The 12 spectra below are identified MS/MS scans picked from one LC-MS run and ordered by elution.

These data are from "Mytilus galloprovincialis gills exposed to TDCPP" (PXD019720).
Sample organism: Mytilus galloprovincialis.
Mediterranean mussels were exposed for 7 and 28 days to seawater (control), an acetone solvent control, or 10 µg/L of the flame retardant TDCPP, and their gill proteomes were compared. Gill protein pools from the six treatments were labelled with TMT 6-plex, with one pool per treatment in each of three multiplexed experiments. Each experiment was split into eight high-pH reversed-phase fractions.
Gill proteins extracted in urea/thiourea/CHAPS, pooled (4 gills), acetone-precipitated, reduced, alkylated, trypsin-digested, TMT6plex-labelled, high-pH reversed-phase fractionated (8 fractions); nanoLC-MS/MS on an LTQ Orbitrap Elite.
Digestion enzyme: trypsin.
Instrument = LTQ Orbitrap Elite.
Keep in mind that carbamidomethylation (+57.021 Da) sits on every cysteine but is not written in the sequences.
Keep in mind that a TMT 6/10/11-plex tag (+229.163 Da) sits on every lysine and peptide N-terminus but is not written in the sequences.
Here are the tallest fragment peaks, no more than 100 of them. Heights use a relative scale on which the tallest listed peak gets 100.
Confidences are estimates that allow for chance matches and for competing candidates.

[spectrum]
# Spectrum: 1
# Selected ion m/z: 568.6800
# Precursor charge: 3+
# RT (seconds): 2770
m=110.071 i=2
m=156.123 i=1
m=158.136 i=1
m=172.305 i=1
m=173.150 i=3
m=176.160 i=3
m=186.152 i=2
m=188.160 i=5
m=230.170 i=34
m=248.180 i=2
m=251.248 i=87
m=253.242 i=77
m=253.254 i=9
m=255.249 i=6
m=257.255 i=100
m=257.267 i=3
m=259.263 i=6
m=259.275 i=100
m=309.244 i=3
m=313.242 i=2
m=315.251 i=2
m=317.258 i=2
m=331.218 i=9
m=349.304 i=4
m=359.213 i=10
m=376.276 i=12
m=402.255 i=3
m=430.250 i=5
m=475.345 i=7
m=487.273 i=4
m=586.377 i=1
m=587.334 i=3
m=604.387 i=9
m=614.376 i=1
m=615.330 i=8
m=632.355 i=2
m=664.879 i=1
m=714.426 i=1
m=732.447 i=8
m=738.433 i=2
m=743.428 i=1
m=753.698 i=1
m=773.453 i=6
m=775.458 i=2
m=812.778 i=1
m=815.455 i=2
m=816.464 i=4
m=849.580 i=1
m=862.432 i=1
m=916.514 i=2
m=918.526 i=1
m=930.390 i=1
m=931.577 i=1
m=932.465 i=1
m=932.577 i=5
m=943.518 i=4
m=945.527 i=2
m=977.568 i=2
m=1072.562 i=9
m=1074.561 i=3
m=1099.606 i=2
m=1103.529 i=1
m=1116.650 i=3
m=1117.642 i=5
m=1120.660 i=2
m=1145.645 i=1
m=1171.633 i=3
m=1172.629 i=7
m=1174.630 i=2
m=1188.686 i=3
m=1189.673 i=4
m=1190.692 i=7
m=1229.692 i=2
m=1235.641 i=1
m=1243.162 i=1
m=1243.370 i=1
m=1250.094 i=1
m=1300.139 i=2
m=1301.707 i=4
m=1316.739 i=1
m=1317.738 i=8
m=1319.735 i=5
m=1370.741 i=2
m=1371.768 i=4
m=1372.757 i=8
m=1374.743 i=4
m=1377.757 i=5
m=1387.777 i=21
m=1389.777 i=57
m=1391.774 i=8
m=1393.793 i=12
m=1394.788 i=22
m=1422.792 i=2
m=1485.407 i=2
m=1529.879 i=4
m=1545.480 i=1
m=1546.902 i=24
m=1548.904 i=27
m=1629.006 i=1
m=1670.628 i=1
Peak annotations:
- 230.170: cleaved tag
- 331.218: a1
- 359.213: b1
- 376.276: y1
- 402.255: a2
- 430.250: b2
- 475.345: y2
- 487.273: b3
- 586.377: y3-18
- 587.334: a4
- 604.387: y3
- 615.330: b4
- 664.879: b8^2
- 732.447: y4
- 1229.692: b7
Candidate peptides:
1. EAGQKQEVK, probability 90%
Modifications: only the fixed ones

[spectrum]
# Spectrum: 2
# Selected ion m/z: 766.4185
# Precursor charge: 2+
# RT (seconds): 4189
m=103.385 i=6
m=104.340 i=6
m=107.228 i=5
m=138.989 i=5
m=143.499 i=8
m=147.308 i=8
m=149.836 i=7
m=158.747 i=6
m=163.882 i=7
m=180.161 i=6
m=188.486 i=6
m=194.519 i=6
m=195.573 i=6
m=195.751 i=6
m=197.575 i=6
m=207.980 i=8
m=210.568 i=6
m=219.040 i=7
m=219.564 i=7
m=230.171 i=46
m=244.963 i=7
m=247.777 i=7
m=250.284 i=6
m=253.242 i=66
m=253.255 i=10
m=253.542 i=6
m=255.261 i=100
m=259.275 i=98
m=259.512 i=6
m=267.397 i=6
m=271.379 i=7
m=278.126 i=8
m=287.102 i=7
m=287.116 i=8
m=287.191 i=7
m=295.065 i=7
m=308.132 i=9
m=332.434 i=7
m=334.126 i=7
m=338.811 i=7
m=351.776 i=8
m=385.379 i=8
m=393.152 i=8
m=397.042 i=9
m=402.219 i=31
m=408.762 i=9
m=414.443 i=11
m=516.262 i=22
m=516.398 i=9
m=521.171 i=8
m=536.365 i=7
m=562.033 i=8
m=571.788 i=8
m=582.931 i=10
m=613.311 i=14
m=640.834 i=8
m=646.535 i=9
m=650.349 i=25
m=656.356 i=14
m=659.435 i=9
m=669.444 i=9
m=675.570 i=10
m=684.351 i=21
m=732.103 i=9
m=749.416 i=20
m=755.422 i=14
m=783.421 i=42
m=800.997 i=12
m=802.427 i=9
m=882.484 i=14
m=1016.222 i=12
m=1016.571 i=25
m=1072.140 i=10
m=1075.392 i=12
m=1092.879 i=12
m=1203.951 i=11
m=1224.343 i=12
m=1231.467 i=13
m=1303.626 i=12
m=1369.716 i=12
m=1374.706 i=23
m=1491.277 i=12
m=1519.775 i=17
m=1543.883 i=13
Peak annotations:
- 230.171: cleaved tag
- 287.191: b1
- 402.219: b2
- 516.262: b3
- 613.311: b4
- 650.349: y3
- 656.356: a5
- 684.351: b5
- 749.416: y4
- 755.422: a6
- 783.421: b6
- 882.484: b7
- 1016.571: y7
Candidate peptides:
1. GDNPAVVNCK, probability 99%
Modifications: only the fixed ones

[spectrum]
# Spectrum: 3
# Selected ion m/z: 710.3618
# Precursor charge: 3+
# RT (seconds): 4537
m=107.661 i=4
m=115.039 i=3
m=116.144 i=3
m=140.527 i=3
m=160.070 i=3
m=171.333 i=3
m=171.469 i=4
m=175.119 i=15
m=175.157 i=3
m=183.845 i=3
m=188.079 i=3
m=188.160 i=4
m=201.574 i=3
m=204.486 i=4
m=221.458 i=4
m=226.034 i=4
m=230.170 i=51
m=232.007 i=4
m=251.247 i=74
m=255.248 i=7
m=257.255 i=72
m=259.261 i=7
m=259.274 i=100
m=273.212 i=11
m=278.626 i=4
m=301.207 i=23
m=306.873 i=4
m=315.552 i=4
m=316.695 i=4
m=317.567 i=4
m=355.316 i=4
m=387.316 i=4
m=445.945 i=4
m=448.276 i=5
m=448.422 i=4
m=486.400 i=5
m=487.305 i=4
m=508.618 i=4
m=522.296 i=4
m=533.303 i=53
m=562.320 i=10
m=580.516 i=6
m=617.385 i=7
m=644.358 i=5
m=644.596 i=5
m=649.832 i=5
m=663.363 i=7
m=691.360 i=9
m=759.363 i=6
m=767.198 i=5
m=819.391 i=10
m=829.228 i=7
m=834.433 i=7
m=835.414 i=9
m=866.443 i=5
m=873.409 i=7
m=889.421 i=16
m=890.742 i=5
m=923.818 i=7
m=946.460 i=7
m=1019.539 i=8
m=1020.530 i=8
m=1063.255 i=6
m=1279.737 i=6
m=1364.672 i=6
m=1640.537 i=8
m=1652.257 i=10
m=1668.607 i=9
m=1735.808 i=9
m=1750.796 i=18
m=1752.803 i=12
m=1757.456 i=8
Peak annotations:
- 175.119: y1
- 230.170: cleaved tag
- 273.212: a1
- 301.207: b1
- 448.276: b2
- 533.303: y5
- 562.320: b3
- 663.363: a4
- 691.360: b4
- 819.391: y8
- 889.421: b6-64
Candidate peptides:
1. AFNEM[Oxidation]DKNGDGTLSR, probability 99%
Modifications: oxidation on M5

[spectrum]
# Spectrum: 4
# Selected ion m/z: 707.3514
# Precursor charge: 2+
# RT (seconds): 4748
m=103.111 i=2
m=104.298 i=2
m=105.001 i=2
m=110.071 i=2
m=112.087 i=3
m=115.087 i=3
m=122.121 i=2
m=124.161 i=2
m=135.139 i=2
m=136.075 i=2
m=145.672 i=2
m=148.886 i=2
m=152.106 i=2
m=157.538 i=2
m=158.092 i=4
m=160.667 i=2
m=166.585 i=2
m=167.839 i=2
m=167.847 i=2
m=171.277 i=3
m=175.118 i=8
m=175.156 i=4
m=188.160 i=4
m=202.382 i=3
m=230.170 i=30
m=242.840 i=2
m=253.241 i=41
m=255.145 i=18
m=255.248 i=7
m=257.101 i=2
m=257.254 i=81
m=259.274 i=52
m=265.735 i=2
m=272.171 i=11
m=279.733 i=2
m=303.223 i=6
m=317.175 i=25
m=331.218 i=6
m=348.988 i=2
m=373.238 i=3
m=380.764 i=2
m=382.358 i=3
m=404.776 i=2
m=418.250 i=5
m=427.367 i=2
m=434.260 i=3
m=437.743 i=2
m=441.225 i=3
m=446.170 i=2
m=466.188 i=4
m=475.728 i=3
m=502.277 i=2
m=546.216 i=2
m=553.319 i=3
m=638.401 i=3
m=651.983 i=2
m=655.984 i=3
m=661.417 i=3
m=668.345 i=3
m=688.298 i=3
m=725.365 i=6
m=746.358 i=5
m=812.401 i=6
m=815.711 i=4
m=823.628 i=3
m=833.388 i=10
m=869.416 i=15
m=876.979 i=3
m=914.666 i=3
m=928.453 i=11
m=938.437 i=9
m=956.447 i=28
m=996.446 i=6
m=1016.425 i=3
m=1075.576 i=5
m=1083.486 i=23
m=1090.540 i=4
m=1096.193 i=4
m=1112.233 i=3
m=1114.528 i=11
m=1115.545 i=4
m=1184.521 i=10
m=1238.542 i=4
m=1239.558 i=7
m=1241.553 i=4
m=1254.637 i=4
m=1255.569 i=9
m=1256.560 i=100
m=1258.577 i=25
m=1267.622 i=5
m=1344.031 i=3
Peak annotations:
- 112.087: Imm-R-17
- 136.075: Imm-Y
- 158.092: y1-17
- 175.118: y1
- 230.170: cleaved tag
- 255.145: y2-17
- 272.171: y2
- 303.223: a1
- 331.218: b1
- 418.250: b2
- 441.225: y3-17
- 553.319: a3
- 668.345: b4
- 725.365: b5
- 746.358: y7
- 812.401: b6
- 833.388: y8
- 869.416: b7
- 928.453: a8
- 938.437: b8-18
- 956.447: b8
- 996.446: y9
- 1083.486: y10
Candidate peptides:
1. TSYSGSGSWPR, probability 99%
Modifications: only the fixed ones

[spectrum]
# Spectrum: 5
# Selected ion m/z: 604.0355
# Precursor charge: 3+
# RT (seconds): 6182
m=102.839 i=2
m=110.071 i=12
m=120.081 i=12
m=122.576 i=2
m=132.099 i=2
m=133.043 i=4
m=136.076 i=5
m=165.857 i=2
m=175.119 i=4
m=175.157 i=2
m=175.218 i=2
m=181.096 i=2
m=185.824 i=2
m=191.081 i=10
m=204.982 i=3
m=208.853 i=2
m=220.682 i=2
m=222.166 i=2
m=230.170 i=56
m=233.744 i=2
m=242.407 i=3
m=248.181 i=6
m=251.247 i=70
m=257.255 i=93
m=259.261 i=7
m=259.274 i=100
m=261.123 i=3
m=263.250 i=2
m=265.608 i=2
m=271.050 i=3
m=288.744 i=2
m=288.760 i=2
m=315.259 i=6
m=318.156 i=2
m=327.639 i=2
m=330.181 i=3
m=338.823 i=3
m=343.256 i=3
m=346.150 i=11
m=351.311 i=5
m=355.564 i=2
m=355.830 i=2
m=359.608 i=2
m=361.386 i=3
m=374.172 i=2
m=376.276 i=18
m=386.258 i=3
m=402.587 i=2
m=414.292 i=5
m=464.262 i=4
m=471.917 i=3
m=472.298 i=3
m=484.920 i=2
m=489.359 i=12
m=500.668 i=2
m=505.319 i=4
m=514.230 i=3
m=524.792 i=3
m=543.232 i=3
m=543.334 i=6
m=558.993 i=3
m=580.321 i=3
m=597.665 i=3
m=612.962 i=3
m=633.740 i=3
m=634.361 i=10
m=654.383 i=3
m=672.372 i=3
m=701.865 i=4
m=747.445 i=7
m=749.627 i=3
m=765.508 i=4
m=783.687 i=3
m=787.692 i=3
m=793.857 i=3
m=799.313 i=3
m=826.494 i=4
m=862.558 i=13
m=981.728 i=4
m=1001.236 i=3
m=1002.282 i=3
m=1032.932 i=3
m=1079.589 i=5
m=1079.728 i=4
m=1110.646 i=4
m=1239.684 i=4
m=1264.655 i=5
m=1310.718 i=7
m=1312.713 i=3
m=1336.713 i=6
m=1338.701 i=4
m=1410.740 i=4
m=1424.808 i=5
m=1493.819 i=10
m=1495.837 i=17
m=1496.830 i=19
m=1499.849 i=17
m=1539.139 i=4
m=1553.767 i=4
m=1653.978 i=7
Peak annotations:
- 136.076: Imm-Y
- 230.170: cleaved tag
- 315.259: a1
- 343.256: b1
- 376.276: y1
- 414.292: b2
- 505.319: y2
- 543.334: b3
- 634.361: y3
- 747.445: y4
Candidate peptides:
1. IAEYKIEEK, probability 90%
Modifications: only the fixed ones

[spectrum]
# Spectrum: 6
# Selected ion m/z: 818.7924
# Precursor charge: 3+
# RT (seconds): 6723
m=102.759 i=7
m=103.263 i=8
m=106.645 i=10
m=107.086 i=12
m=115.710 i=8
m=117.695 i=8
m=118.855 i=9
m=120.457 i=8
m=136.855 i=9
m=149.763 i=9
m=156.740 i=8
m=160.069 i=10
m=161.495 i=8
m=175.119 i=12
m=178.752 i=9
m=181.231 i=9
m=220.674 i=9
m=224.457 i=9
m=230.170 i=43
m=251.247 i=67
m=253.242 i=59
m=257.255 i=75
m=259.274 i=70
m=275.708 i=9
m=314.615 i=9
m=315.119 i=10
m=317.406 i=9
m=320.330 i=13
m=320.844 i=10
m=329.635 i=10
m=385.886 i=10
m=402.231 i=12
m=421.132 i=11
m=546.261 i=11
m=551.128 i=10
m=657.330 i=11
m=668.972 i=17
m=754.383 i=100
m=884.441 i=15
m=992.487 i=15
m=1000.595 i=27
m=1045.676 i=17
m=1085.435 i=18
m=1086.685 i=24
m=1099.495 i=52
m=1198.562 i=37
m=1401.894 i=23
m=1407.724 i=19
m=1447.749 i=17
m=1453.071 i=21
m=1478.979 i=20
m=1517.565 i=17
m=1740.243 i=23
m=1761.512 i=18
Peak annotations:
- 175.119: y1
- 230.170: cleaved tag
- 657.330: y5
- 754.383: y6
- 1086.685: b6
- 1099.495: y9
- 1198.562: y10
Candidate peptides:
1. VKEVTAAVVSEEPPQEQR, probability 90%
Modifications: only the fixed ones

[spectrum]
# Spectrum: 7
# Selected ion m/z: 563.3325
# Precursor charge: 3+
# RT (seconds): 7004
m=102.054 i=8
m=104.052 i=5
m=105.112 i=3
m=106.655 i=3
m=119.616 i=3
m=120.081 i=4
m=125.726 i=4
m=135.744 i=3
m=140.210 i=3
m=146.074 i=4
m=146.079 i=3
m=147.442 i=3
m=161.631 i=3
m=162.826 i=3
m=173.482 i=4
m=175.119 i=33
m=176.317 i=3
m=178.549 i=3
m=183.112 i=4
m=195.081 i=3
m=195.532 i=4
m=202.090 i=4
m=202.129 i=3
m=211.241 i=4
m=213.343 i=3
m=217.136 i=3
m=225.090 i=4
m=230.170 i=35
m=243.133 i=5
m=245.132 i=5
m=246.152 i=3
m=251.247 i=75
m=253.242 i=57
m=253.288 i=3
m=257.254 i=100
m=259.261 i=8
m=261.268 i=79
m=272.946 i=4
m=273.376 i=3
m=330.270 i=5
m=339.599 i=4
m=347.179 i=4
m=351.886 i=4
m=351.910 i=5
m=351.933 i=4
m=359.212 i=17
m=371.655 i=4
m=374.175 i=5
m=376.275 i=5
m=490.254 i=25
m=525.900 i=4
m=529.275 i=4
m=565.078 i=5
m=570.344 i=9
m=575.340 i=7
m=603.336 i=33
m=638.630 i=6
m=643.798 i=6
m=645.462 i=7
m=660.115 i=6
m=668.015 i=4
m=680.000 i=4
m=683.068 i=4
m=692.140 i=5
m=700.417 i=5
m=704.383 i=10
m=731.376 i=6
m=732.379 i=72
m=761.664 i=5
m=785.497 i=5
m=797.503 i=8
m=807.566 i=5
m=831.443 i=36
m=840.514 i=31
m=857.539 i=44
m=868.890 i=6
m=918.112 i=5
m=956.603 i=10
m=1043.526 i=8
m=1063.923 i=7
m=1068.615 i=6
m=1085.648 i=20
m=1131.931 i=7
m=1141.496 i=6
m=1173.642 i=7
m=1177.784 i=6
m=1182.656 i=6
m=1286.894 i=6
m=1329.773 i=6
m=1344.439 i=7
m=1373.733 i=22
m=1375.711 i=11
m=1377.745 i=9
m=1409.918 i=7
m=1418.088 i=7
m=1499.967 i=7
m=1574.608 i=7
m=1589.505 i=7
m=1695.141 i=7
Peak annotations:
- 102.054: Imm-E
- 104.052: Imm-M
- 175.119: y1
- 230.170: cleaved tag
- 359.212: b1
- 374.175: int(MLE)
- 490.254: b2
- 570.344: int(PDK)
- 575.340: a3
- 603.336: b3
- 645.462: y3
- 704.383: a4
- 732.379: b4
- 831.443: b5
- 840.514: y5-17
- 857.539: y5
- 956.603: y6
- 1043.526: b7
- 1068.615: y7-17
- 1085.648: y7
- 1329.773: y9
Candidate peptides:
1. EMLEVPDKIR, probability 99%
Modifications: only the fixed ones

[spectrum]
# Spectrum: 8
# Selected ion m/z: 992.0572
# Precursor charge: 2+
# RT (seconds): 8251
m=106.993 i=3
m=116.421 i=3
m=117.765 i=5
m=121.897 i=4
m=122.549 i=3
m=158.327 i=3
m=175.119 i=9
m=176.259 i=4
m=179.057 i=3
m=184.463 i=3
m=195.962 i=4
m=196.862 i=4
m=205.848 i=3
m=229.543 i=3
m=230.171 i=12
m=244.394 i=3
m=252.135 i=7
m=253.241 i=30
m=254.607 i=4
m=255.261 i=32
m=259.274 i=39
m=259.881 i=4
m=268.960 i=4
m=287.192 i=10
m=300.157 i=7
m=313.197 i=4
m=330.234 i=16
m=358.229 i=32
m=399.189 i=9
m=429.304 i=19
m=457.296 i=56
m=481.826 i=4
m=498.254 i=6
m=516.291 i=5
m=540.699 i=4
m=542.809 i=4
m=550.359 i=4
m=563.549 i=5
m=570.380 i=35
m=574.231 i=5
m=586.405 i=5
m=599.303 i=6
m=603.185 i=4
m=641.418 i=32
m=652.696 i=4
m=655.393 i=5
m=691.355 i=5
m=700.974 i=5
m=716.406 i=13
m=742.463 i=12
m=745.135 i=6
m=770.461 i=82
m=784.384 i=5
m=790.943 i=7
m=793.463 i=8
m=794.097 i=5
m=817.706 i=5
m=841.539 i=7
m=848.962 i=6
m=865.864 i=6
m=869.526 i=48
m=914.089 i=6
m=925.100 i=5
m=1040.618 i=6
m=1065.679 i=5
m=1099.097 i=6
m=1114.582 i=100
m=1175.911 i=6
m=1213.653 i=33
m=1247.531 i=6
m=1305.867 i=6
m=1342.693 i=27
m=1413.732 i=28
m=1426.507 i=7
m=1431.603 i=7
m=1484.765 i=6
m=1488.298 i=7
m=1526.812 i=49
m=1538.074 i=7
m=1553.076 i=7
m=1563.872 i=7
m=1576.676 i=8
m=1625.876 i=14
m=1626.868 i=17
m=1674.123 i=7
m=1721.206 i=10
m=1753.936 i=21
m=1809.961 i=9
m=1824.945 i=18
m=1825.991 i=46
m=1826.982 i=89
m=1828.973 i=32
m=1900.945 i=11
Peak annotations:
- 175.119: y1
- 230.171: cleaved tag
- 287.192: b1
- 300.157: int(AEV)
- 313.197: y3-18
- 330.234: a2
- 358.229: b2
- 399.189: int(PTAE)
- 429.304: a3
- 457.296: b3
- 498.254: int(PTAEV)
- 516.291: y5
- 570.380: b4
- 599.303: int(PTAEVT)
- 641.418: b5
- 716.406: y7
- 742.463: a6
- 770.461: b6
- 841.539: a7
- 848.962: y17^2
- 869.526: b7
- 1114.582: y11
- 1213.653: y12
- 1342.693: y13
- 1413.732: y14
- 1526.812: y15
- 1625.876: y16
- 1626.868: y16+i
Candidate peptides:
1. GAVLAEVPTAEVTGQVGR, probability 99%
Modifications: only the fixed ones

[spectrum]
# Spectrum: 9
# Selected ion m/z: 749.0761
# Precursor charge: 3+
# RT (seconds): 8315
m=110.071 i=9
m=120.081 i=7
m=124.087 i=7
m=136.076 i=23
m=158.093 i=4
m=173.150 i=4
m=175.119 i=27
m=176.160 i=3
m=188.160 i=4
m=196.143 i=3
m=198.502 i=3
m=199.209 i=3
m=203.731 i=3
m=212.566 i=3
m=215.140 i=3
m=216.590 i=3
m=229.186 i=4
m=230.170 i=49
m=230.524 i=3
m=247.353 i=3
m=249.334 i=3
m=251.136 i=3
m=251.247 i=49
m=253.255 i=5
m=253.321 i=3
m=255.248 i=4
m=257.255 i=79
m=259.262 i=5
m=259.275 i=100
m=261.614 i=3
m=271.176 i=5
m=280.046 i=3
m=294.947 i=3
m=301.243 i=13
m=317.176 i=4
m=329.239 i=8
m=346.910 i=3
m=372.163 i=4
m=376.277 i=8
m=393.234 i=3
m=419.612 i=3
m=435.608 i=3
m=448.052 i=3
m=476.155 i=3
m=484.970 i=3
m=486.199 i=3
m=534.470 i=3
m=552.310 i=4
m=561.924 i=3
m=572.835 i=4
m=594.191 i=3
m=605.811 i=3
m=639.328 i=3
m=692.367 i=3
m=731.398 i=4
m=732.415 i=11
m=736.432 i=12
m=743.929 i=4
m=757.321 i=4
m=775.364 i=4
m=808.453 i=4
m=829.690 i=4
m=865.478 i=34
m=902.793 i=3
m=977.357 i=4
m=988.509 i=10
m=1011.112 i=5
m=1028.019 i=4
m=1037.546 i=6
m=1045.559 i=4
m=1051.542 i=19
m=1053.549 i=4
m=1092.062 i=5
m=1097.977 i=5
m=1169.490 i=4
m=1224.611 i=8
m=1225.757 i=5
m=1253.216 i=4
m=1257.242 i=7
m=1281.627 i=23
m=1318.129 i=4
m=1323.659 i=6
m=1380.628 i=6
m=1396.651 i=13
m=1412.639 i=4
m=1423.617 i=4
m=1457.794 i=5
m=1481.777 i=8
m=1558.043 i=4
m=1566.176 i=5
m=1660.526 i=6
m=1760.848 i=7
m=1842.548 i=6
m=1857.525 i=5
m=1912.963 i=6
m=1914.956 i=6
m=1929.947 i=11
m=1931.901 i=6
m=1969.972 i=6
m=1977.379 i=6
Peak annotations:
- 136.076: Imm-Y
- 158.093: y1-17
- 175.119: y1
- 230.170: cleaved tag
- 271.176: y2-17
- 301.243: a1
- 329.239: b1
- 552.310: y4
- 736.432: y6
- 865.478: y7
- 1051.542: y9
- 1281.627: y11
- 1396.651: y12
Candidate peptides:
1. VYKDTEADELATYIR, probability 99%
Modifications: only the fixed ones

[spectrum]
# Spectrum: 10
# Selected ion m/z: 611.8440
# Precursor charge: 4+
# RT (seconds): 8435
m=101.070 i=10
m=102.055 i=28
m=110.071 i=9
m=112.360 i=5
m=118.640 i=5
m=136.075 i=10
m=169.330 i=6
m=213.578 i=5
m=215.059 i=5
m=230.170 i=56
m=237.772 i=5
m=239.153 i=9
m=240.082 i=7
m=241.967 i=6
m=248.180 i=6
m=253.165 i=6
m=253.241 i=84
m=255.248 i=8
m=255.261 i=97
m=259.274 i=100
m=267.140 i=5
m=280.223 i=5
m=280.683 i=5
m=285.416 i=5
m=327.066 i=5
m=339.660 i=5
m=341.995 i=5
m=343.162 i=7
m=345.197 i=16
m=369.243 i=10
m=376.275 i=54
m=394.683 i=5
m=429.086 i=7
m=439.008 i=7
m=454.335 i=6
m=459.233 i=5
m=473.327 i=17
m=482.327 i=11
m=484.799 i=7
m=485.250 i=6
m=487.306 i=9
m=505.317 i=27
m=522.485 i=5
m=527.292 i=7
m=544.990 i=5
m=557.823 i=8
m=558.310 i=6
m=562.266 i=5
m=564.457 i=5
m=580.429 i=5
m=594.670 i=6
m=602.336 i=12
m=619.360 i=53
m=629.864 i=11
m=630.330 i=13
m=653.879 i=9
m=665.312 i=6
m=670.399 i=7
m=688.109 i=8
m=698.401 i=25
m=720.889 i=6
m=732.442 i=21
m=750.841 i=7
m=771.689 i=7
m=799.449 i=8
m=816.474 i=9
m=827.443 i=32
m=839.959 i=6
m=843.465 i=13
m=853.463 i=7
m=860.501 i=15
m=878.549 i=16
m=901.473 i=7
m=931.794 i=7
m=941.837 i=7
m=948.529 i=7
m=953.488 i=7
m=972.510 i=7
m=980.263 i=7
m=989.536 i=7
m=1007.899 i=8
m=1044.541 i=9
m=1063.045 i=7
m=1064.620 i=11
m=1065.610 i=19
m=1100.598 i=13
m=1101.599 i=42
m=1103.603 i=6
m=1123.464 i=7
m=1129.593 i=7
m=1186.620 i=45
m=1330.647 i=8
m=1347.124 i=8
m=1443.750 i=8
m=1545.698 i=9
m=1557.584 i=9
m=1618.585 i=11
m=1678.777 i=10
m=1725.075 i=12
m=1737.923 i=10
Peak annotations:
- 101.070: Imm-Q
- 102.055: Imm-E
- 230.170: cleaved tag
- 253.165: y2^2
- 343.162: int(LND)
- 376.275: y1
- 482.327: b2-17
- 487.306: y2-18
- 505.317: y2
- 527.292: b7-18^2
- 602.336: y3-17
- 619.360: y3
- 629.864: y8^2
- 698.401: b4-17
- 732.442: y4
- 827.443: b5-17
- 860.501: y5
- 972.510: y6-17
- 989.536: y6
- 1186.620: b8
Candidate peptides:
1. RLESELNDLREQLNEK, probability 90%
Modifications: only the fixed ones

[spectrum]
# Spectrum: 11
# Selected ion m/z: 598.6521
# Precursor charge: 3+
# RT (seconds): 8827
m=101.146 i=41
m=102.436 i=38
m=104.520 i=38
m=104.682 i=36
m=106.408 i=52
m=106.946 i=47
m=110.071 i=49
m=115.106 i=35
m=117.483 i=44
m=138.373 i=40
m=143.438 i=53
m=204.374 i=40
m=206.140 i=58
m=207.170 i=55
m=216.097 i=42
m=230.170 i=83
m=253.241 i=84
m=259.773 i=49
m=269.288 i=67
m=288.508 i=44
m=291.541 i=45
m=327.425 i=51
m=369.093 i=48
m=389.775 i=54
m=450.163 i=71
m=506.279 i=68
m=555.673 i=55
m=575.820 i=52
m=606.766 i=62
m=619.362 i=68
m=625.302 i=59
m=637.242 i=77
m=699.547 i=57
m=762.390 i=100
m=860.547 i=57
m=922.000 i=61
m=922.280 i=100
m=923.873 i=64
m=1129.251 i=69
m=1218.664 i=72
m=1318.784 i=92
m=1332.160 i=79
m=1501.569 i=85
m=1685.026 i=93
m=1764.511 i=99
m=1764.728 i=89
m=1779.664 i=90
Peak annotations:
- 230.170: cleaved tag
- 506.279: b2
- 619.362: b3
- 762.390: y6
Candidate peptides:
1. EFIINDASQVCLR, probability 90%
Modifications: only the fixed ones

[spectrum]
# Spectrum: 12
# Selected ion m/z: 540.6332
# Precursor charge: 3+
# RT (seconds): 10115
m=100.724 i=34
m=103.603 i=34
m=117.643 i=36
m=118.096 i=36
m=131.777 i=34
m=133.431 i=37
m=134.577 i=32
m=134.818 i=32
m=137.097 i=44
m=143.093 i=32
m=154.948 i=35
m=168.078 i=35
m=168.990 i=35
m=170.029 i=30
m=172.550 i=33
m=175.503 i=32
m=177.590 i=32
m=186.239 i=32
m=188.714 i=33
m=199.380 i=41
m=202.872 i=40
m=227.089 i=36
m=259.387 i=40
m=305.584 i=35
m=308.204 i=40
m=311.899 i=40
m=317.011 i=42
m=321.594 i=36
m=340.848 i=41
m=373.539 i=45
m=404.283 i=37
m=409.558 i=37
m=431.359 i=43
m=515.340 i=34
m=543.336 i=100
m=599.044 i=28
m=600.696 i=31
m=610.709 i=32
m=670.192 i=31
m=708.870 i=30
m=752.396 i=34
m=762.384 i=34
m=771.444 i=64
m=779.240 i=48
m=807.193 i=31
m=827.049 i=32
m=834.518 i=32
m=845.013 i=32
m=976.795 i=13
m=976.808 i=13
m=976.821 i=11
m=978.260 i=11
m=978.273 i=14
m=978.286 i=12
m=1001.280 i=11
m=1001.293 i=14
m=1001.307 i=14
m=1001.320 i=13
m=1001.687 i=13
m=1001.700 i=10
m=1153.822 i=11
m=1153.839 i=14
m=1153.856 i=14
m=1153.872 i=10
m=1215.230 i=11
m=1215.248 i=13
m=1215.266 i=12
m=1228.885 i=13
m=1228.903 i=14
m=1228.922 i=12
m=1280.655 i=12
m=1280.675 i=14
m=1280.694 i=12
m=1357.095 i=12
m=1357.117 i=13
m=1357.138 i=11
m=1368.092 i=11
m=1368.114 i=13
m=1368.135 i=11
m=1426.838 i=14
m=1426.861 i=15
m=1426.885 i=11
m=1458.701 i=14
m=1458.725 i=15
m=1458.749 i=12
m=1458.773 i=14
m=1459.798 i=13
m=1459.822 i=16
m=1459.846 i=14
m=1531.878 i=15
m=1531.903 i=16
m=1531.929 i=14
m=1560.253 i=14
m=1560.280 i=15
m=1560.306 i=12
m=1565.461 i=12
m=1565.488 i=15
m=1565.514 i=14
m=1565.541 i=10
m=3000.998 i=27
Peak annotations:
- 515.340: a3
- 543.336: b3
- 752.396: y6
- 771.444: b5
- 1280.694: b10-18
Candidate peptides:
1. AIELDPTDITFR, probability 85%
Modifications: only the fixed ones